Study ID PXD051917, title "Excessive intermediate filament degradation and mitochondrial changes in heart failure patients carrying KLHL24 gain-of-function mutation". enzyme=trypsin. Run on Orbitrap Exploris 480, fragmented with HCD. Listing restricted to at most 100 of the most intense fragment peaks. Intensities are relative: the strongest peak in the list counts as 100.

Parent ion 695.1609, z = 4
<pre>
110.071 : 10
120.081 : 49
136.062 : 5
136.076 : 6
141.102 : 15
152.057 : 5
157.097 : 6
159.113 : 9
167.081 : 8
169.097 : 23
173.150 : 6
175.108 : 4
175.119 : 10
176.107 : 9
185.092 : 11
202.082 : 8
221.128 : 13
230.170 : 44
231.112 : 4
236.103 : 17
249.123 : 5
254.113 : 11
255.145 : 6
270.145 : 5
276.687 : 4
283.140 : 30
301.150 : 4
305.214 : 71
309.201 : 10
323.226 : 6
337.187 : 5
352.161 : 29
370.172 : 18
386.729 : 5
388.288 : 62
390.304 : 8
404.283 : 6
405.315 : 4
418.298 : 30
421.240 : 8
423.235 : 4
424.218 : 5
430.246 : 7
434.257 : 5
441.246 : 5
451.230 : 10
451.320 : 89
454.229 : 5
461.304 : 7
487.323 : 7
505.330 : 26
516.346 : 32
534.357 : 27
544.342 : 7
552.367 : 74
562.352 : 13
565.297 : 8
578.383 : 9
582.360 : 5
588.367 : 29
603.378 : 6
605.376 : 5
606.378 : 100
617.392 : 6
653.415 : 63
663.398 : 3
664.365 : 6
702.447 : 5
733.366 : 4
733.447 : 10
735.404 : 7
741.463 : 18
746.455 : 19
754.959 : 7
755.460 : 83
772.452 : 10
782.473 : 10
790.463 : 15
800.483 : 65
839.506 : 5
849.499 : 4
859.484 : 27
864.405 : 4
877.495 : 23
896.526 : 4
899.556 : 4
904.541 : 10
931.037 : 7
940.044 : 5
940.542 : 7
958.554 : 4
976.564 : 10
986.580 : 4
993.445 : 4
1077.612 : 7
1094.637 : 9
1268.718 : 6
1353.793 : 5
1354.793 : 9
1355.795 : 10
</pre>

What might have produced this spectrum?
[TMTpro]-LSTPSSVTK[TMTpro]PANSVFTTK[TMTpro]
Conf.: confident, 99%
Not ruled out: none

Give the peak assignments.
b3 606.378, y1 451.320, b9^2+ 755.460, y2 552.367, tag ion 305.214, y4 800.483, y3 653.415, imm F 120.081, PAN internal 283.140, b1 418.298, b3-18 588.367, y2-18 534.357, b6-18 859.484, b2 505.330, PA internal 169.097, b6 877.495, b9-18^2+ 746.455, PANS internal 370.172, PA-28 internal 141.102, b5 790.463, FT-28 internal 221.128, PS internal 185.092, b7 976.564, b5-18 772.452, PSSVTK[TMTpro] internal 904.541, y4-18 782.473, a3 578.383, a1 390.304, PS-18 internal 167.081, NS internal 202.082, b13-18^2+ 931.037, b8 1077.612, b2-18 487.323, b13^2+ M+1 940.542, PS-28 internal 157.097, y9 1268.718, TK[TMTpro]PA internal 702.447, b13^2+ 940.044, b11^2+ 839.506, FT internal 249.123, a6 849.499, b12^2+ 896.526, b7-18 958.554, y6 986.580, NSV internal 301.150, FT-18 internal 231.112, y5 899.556, y2^2+ 276.687, y13^3+ 663.398